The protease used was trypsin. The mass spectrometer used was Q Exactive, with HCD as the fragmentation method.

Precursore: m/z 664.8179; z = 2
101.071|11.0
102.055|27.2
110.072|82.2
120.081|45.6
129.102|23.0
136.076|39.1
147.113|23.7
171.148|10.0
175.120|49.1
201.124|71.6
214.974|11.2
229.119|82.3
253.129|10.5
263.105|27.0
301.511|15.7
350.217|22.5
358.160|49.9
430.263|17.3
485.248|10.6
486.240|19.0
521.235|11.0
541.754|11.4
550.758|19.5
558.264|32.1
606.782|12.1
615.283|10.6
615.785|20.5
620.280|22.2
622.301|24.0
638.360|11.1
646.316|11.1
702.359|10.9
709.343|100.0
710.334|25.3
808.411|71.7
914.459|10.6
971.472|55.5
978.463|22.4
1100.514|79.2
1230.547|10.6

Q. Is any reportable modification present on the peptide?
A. No, nothing to report.

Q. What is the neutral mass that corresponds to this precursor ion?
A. The value is 1327.621 Da, the product of (m/z − 1.00728) and 2.

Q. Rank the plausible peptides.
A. VEEYVSHYFR (prob. 99%)

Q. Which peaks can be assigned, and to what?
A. imm E (102.055), imm H (110.072), imm F (120.081), imm Y (136.076), y1 (175.120), a2 (201.124), b2 (229.119), b3 (358.160), y3 (485.248), y7++ (486.240), y8-H2O++ (541.754), y8++ (550.758), y9++ (615.283), y4 (622.301), y5 (709.343), y6 (808.411), y7 (971.472), y8 (1100.514)

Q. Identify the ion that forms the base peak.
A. mz=709.343; ion=y5; description=the last 5 residues (SHYFR), charge 1+

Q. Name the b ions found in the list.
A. b2 and b3.

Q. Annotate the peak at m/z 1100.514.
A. m/z 1100.514 is identified as y8, representing the last 8 residues (EYVSHYFR), charge 1+.